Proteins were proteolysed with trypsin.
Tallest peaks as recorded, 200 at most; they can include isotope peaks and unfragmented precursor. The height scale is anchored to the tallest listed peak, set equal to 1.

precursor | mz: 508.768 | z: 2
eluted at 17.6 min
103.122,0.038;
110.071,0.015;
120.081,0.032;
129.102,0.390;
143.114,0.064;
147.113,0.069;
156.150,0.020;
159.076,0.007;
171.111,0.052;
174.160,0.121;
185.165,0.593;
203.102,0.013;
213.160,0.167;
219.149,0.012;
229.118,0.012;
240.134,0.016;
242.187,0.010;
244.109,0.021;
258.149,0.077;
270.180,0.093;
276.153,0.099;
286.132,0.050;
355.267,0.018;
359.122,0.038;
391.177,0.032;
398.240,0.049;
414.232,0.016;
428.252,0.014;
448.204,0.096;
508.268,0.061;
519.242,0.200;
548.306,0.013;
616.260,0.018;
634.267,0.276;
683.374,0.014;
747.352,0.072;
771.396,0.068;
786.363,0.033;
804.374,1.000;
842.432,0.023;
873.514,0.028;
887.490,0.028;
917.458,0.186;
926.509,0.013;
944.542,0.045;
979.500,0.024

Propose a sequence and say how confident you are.
#1 VLGIDAGDEK - almost certain

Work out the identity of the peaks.
y1 (147.113) | y2 (276.153) | y4 (448.204) | y5 (519.242) | y6 (634.267) | y7 (747.352) | y8 (804.374) | y9 (917.458) | b2 (213.160) | b3 (270.180) | y1-H2O (129.102) | y6-H2O (616.260) | y8-H2O (786.363) | a2 (185.165) | a3 (242.187) | internal LG (171.111) | internal ID (229.118) | internal DAGD (359.122)

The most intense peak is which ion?
Identity of m/z 804.374: y8 - the last 8 residues (GIDAGDEK), charge 1+.

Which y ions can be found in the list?
y1, y2, y4, y5, y6, y7, y8 and y9.

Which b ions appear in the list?
b2 and b3.